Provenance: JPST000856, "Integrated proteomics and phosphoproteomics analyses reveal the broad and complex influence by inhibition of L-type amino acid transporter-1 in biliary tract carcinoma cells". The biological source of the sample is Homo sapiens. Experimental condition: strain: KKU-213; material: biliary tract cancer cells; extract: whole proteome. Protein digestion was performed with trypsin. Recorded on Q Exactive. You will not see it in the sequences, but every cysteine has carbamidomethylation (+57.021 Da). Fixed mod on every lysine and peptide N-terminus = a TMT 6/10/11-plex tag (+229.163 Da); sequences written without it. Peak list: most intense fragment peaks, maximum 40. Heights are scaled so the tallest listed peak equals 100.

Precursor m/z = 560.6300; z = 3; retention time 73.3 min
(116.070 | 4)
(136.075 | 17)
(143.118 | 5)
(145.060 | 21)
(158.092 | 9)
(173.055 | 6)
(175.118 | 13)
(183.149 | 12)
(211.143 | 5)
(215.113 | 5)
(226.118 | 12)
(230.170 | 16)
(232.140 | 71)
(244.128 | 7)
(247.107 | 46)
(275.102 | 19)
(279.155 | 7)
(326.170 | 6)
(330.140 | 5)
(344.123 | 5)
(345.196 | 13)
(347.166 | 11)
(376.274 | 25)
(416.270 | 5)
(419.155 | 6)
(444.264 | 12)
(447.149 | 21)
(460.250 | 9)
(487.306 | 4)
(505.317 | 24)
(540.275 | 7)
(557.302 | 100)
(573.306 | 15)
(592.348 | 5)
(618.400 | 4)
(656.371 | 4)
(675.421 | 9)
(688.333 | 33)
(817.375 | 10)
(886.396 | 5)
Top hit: DVEDESTGLEK 99%
Formula: C65[13C]8H120N14[15N]2O28
Precursor error: +0.9 ppm
Protein's organism: Homo sapiens
Observed mass: 1678.868 Da
Order not shown by the fragments: S6-T7
Ion assignments:
(116.070 | 4) ?
(136.075 | 17) ?
(143.118 | 5) ?
(145.060 | 21) ?
(158.092 | 9) ?
(173.055 | 6) ?
(175.118 | 13) ?
(183.149 | 12) ?
(211.143 | 5) ?
(215.113 | 5) ?
(226.118 | 12) ?
(230.170 | 16) whole tag
(232.140 | 71) ?
(244.128 | 7) ?
(247.107 | 46) ?
(275.102 | 19) ?
(279.155 | 7) ?
(326.170 | 6) ?
(330.140 | 5) ?
(344.123 | 5) ?
(345.196 | 13) b1
(347.166 | 11) ?
(376.274 | 25) y1
(416.270 | 5) a2
(419.155 | 6) ?
(444.264 | 12) b2
(447.149 | 21) ?
(460.250 | 9) ?
(487.306 | 4) y2-H2O
(505.317 | 24) y2
(540.275 | 7) ?
(557.302 | 100) ?
(573.306 | 15) b3
(592.348 | 5) ?
(618.400 | 4) y3
(656.371 | 4) ?
(675.421 | 9) y4
(688.333 | 33) b4
(817.375 | 10) b5
(886.396 | 5) b6-H2O